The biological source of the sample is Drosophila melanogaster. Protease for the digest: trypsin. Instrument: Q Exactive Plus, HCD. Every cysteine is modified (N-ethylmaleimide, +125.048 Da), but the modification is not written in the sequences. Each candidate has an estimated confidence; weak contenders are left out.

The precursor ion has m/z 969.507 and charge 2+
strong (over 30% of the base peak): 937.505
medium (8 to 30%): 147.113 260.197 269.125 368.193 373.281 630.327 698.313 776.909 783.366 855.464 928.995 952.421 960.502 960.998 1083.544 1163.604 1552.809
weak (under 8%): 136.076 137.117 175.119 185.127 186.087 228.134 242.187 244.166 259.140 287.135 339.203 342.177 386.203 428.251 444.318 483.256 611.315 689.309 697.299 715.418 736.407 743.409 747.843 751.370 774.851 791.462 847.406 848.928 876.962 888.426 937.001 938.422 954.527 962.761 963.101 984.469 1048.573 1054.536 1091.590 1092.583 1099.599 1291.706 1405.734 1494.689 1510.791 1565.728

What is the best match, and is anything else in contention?
1. NATVFNKDTEQM(+15.99)VAILK - high, 99%

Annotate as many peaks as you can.
y1 = 147.11; int(AI) = 185.13; b2 = 186.09; y2-H2O = 242.19; a3 = 259.14; y2 = 260.20; b3-H2O = 269.13; b3 = 287.14; b4-H2O = 368.19; y3 = 373.28; b4 = 386.20; y4 = 444.32; b12-H2O++ = 689.31; b12++ = 698.31; b13++ = 747.84; b14-NH3++ = 774.85; y13++ = 776.91; b14++ = 783.37; y15++ = 876.96; p-CH4SO++ = 937.51; p-H2O++ = 960.50; p-NH3++ = 961.00; y9 = 1048.57; y10-CH4SO = 1099.60; y10 = 1163.60; y12 = 1405.73; b13 = 1494.69; y13 = 1552.81; b14 = 1565.73

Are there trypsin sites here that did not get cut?
Yes: after K7 (1 in all).

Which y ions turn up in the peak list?
y1, y2, y3, y4, y9, y10, y12, y13 and y15.

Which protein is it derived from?
Pre-mRNA-processing factor 19 (Prp19, Q7KLW9), residues 246 to 262.